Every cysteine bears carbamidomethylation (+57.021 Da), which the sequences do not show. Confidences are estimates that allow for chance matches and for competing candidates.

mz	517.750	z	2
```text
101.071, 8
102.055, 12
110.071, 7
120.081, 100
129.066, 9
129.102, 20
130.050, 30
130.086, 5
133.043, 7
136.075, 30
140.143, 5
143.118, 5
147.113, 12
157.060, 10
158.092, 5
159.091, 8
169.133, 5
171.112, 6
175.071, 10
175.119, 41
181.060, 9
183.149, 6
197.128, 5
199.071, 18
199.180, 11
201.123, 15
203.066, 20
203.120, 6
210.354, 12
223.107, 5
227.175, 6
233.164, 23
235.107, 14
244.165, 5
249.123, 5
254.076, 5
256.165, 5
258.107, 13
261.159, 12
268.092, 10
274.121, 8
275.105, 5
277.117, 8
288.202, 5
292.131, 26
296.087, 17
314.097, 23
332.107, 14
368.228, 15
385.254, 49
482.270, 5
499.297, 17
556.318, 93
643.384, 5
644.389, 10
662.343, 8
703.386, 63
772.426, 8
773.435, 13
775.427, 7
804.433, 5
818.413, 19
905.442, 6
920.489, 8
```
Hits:
- [Acetyl]-SSDFGNPLR - 0.99
Theoretical neutral mass: 1033.4829 Da; Matched intensity: 56%; Bonds covered: 8 of 8; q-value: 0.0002; Source protein: Ras-related protein Rab-6A isoform X1 (LOC116300301, A0A6P8IA76); Protein positions: 2-10; Neutral mass: 1033.485 Da; Stretches of unproven order: none
Explained peaks: 102.055 [a1] | 120.081 [F immonium] | 130.050 [b1] | 158.092 [y1-NH3] | 175.071 [SD-CO internal] | 175.119 [y1] | 199.071 [b2-H2O] | 203.066 [SD internal] | 288.202 [y2] | 314.097 [b3-H2O] | 332.107 [b3] | 368.228 [y3-NH3] | 385.254 [y3] | 482.270 [y4-NH3] | 499.297 [y4] | 556.318 [y5] | 703.386 [y6] | 818.413 [y7] | 905.442 [y8]

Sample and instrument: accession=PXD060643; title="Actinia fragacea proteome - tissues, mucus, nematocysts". Sample origin: Actinia fragacea. Recorded for this sample: material: nematocysts; extract: SDT buffer protein extract, trypsin digest. Proteolytic enzyme: trypsin. Acquired on Q Exactive HF.